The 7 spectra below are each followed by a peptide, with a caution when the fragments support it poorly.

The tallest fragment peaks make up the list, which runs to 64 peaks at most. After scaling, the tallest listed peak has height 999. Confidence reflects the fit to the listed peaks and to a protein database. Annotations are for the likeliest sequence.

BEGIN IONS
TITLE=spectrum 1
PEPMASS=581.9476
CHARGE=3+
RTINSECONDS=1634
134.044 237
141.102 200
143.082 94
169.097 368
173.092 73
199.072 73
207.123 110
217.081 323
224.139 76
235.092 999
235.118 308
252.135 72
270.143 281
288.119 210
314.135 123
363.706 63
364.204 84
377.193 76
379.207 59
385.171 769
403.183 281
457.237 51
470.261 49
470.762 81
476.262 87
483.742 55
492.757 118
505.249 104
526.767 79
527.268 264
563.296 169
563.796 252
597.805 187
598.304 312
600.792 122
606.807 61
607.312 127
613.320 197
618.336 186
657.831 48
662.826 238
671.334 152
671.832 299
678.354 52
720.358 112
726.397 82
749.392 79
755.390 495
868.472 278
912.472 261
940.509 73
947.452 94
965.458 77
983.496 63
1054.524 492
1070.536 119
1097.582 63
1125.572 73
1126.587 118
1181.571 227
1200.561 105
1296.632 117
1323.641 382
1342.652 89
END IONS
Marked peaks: y(1)+ 134.044; y(2)+ 235.092; y(4)+ 403.183; b(2)+ 143.082; b(4)+ 377.193; b(6)+ 505.249; b(7)+ 618.336; b(8)+ 755.390; b(9)+ 868.472; b(10)++ 470.261; b(11)+ 1054.524; b(12)+ 1125.572; b(12)++ 563.296; b(13)++ 606.807; b(14)++ 671.334; y(2)-H2O+ 217.081; y(3)-H2O+ 288.119; y(4)-H2O+ 385.171; b(13)-H2O++ 597.805; b(14)-H2O+ 1323.641; a(12)+ 1097.582; internal AP-CO 141.102; internal AP 169.097; internal AT 173.092; internal PH-CO 207.123; internal PH 235.118; internal PAT-H2O 252.135; internal PAT 270.143; internal SEP 314.135; internal HGAI 379.207; internal PHGAI 476.262; internal PHGAIH 613.320
Proposed peptide: AAPHGAIHLADASEPATD 99%
Mods: none; Formula: C74H114N22O27; Cleavages seen: 13 of 17; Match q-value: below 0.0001

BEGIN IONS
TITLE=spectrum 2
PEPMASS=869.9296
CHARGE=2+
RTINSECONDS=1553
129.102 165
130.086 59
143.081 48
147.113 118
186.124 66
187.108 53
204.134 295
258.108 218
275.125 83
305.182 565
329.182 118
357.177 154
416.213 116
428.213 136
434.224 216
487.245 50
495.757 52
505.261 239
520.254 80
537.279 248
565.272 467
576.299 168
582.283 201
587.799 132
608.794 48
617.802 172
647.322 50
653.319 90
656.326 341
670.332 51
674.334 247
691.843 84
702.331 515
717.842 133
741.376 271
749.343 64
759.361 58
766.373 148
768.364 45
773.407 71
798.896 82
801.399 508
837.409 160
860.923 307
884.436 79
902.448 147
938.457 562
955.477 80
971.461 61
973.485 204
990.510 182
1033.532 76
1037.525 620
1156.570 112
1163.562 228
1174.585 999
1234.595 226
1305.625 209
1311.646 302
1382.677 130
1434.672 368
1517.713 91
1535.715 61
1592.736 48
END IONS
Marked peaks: y(1)+ 147.113; y(2)+ 204.134; y(3)+ 305.182; y(4)+ 434.224; y(5)+ 505.261; y(6)+ 576.299; y(7)+ 766.373; y(8)+ 837.409; y(9)+ 938.457; y(10)+ 1037.525; y(11)+ 1174.585; y(11)++ 587.799; y(12)+ 1311.646; y(12)++ 656.326; y(13)+ 1382.677; y(13)++ 691.843; y(14)++ 741.376; y(15)++ 798.896; b(2)+ 143.081; b(3)+ 258.108; b(4)+ 357.177; b(5)+ 428.213; b(6)+ 565.272; b(7)+ 702.331; b(8)+ 801.399; b(9)+ 902.448; b(10)+ 973.485; b(10)++ 487.245; b(11)+ 1163.562; b(11)++ 582.283; b(12)+ 1234.595; b(12)++ 617.802; b(13)+ 1305.625; b(13)++ 653.319; b(14)+ 1434.672; b(14)++ 717.842; b(15)+ 1535.715; b(15)++ 768.364; b(16)+ 1592.736; y(1)-H2O+ 129.102; y(1)-NH3+ 130.086; y(2)-H2O+ 186.124; y(2)-NH3+ 187.108; y(4)-H2O+ 416.213; y(7)-NH3+ 749.343; y(11)-H2O+ 1156.570; y(12)-H2O++ 647.322; b(9)-H2O+ 884.436; b(10)-H2O+ 955.477; b(12)-H2O++ 608.794; b(15)-H2O+ 1517.713; b(15)-H2O++ 759.361; a(4)+ 329.182; a(6)+ 537.279; a(7)+ 674.334; a(8)+ 773.407; prec-H2O++ 860.923; internal HH 275.125
Proposed peptide: AADVAHHVTAW[+3.9949]AAETGK 90%
Mods: oxidation to kynurenine on W11; Formula: C75H115N23O25; Cleavages seen: 15 of 16; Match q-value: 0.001

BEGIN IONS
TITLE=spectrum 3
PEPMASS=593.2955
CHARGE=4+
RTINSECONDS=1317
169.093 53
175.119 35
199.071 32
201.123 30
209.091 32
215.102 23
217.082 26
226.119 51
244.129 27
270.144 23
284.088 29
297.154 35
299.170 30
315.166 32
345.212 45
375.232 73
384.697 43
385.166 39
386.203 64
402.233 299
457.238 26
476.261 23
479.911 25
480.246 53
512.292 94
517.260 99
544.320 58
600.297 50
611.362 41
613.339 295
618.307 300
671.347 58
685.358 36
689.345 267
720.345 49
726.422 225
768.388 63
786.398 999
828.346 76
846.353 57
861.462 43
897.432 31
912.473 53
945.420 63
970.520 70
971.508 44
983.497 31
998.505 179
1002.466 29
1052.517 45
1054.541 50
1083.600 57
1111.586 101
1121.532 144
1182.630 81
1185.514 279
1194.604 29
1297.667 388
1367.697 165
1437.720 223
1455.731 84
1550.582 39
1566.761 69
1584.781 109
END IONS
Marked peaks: y(3)+ 345.212; y(4)+ 402.233; y(5)+ 517.260; y(6)+ 618.307; y(7)+ 689.345; y(8)+ 786.398; y(10)+ 1002.466; b(2)+ 244.129; b(3)+ 315.166; b(4)+ 386.203; b(9)+ 861.462; b(10)+ 998.505; b(11)+ 1111.586; b(12)+ 1182.630; b(13)+ 1297.667; b(15)+ 1455.731; b(16)+ 1584.781; y(6)-H2O+ 600.297; y(8)-H2O+ 768.388; y(8)-H2O++ 384.697; y(9)-H2O+ 897.432; b(2)-H2O+ 226.119; b(3)-H2O+ 297.154; b(15)-H2O+ 1437.720; b(16)-H2O+ 1566.761; a(10)+ 970.520; a(11)+ 1083.600; internal SE-H2O 199.071; internal SE 217.082; internal PAT 270.144; internal PHGAI 476.261
Proposed peptide: DKAAPHGAIHLADASEPATDGPTK 99%
Mods: none; Formula: C101H160N30O36; Cleavages seen: 16 of 23; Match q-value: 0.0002

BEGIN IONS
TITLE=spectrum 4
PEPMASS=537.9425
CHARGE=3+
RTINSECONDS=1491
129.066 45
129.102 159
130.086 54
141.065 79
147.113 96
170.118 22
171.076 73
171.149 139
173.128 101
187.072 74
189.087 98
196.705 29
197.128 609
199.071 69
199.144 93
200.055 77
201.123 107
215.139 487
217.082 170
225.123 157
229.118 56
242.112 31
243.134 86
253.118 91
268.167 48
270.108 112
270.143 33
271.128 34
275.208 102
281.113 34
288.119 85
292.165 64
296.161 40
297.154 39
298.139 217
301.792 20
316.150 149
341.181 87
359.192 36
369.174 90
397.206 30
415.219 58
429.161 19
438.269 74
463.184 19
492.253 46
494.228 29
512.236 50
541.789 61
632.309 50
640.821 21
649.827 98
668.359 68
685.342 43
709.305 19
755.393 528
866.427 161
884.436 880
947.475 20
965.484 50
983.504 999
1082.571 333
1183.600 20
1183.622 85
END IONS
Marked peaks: y(1)+ 147.113; y(2)+ 275.208; y(3)+ 438.269; y(5)+ 668.359; y(6)+ 755.393; y(7)+ 884.436; y(8)+ 983.504; y(8)++ 492.253; y(9)+ 1082.571; y(9)++ 541.789; y(10)+ 1183.622; y(11)++ 649.827; y(12)++ 685.342; b(2)+ 243.134; y(1)-H2O+ 129.102; y(1)-NH3+ 130.086; y(7)-H2O+ 866.427; y(8)-H2O+ 965.484; y(11)-H2O++ 640.821; b(2)-H2O+ 225.123; b(3)-H2O+ 296.161; b(5)-H2O+ 512.236; a(2)+ 215.139; internal VV-CO 171.149; internal TV-CO 173.128; internal AN[+0.9840] 187.072; internal N[+0.9840]T-CO 189.087; internal N[+0.9840]T-H2O 199.071; internal VV 199.144; internal TV 201.123; internal N[+0.9840]T 217.082; internal VE 229.118; internal AN[+0.9840]T-H2O 270.108; internal AN[+0.9840]T 288.119; internal YK 292.165; internal N[+0.9840]TV-H2O 298.139; internal N[+0.9840]TV 316.150; internal N[+0.9840]TVV 415.219
Proposed peptide: ELAN[+0.9840]TVVESETYKK 99%
Mods: deamidation on N4; Formula: C70H114N16O27; Cleavages seen: 11 of 13; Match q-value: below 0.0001

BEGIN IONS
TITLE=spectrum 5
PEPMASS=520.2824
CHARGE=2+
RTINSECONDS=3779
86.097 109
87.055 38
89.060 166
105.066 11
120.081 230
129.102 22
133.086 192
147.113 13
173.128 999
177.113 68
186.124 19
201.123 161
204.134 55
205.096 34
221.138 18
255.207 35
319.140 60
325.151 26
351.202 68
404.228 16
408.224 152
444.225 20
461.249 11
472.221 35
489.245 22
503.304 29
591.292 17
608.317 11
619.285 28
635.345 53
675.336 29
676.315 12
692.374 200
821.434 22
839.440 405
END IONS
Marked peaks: y(1)+ 147.113; y(2)+ 204.134; y(3)+ 351.202; y(4)+ 408.224; y(6)+ 635.345; y(7)+ 692.374; y(8)+ 839.440; b(2)+ 201.123; y(1)-H2O+ 129.102; y(2)-H2O+ 186.124; a(2)+ 173.128; internal FG 205.096; internal FGN 319.140; Imm-L/I 86.097; Imm-N 87.055; Imm-F 120.081
Proposed peptide: SIFGNLGFGK 99%
Mods: none; Formula: C49H74N12O13; Cleavages seen: 7 of 9; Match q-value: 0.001

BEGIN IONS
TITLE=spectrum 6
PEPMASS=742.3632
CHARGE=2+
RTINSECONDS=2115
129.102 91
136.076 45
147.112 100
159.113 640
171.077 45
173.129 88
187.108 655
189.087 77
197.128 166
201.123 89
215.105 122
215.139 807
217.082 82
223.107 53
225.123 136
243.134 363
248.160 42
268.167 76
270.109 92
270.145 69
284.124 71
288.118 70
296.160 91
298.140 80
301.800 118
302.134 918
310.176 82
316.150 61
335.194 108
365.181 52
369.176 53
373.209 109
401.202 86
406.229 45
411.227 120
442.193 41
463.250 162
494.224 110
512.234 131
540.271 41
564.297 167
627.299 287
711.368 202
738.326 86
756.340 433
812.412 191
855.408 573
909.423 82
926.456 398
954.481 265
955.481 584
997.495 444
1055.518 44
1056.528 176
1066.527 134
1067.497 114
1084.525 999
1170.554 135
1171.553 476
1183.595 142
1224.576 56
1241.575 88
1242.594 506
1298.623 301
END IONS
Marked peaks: y(1)+ 147.112; y(2)+ 310.176; y(3)+ 411.227; y(4)+ 540.271; y(5)+ 627.299; y(6)+ 756.340; y(7)+ 855.408; y(8)+ 954.481; y(9)+ 1055.518; y(10)+ 1170.554; y(11)+ 1241.575; b(2)+ 243.134; y(1)-H2O+ 129.102; y(6)-H2O+ 738.326; y(11)-NH3+ 1224.576; b(2)-H2O+ 225.123; b(3)-H2O+ 296.160; b(5)-H2O+ 512.234; b(9)-H2O+ 926.456; a(2)+ 215.139; internal AN[+0.9840]T-H2O 270.109; internal AN[+0.9840]T 288.118; internal N[+0.9840]TV-H2O 298.140; internal N[+0.9840]TV 316.150; internal LAN[+0.9840]T 401.202; Imm-Y 136.076
Proposed peptide: ELAN[+0.9840]TVVESETYK 99%
Mods: deamidation on N4; Formula: C64H102N14O26; Cleavages seen: 11 of 12; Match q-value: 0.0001

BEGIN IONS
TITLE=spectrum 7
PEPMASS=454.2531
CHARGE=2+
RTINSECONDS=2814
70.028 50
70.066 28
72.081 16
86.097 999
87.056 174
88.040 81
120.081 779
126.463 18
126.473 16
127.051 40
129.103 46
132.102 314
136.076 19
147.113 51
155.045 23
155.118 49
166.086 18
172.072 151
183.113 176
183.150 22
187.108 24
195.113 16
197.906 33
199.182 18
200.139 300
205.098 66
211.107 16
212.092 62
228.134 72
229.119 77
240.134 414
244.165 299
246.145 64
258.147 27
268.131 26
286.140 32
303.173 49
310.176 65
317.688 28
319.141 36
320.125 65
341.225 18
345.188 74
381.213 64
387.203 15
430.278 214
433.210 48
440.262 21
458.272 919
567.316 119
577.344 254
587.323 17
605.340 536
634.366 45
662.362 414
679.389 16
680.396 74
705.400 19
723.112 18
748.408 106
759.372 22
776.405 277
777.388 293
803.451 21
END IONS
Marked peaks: y(1)+ 132.102; y(2)+ 246.145; b(3)+ 345.188; b(4)+ 458.272; b(5)+ 605.340; b(5)++ 303.173; b(6)+ 662.362; b(7)+ 776.405; y(2)-H2O+ 228.134; y(2)-NH3+ 229.119; y(3)-NH3+ 286.140; y(4)-NH3+ 433.210; b(4)-H2O+ 440.262; b(7)-NH3+ 759.372; a(4)+ 430.278; a(5)+ 577.344; a(6)+ 634.366; a(7)+ 748.408; internal GN 172.072; internal FG 205.098; internal FGN 319.141; Imm-L/I 86.097; Imm-N 87.056; Imm-F 120.081
Proposed peptide: RTSIFGNL 50% or RTSLFGNL 50%

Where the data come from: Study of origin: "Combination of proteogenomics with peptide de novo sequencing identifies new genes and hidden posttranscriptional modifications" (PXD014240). Sample species: Sordaria macrospora. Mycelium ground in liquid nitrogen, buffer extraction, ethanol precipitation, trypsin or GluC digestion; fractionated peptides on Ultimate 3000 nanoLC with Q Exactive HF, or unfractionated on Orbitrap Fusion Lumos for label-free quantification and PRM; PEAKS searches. Sample details: strain: R19027 (wild type); genotype: wild type; genome: PRJNA391581; material: mycelium; time: 7 days; medium: BMM liquid medium; method: trypsin digestion, pH 8. The protein sample was treated with trypsin for digestion.